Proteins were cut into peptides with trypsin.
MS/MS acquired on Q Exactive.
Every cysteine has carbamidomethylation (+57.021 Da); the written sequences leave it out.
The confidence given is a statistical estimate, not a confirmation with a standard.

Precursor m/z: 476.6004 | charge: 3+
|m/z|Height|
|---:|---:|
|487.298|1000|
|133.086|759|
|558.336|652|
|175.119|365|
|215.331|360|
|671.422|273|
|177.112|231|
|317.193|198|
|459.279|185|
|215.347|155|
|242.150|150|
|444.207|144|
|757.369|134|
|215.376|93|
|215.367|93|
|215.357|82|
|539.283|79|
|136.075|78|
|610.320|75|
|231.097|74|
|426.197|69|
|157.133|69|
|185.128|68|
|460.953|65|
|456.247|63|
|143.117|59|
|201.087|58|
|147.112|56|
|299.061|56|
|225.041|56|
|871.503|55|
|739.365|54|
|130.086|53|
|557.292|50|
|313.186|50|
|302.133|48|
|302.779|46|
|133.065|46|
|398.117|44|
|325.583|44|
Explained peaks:
* 175.12 = y1+
* 317.19 = y3+
* 487.30 = y5+
* 558.34 = y6+
* 671.42 = y7+
* 871.50 = y9+
* 231.10 = b2+
* 302.13 = b3+
* 444.21 = b5+
* 557.29 = b6+
* 757.37 = b8+
* 426.20 = b5-H2O+
* 539.28 = b6-H2O+
* 610.32 = b7-H2O+
* 739.37 = b8-H2O+
* 157.13 = internal AL-CO
* 185.13 = internal AL
* 201.09 = internal EA
* 242.15 = internal LAG
* 313.19 = internal AGLA
Best match: TEAAALAELAGLAAR (prob. 99%)
Chemical formula: C61H106N18O21; Monoisotopic mass: 1426.7780 Da; Error: +1.0 ppm; Cleavages seen: 9 of 14; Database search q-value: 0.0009; Measured neutral mass: 1426.779 Da; Residues whose order the peaks leave open: T1-E2, A7-E8, G11-L12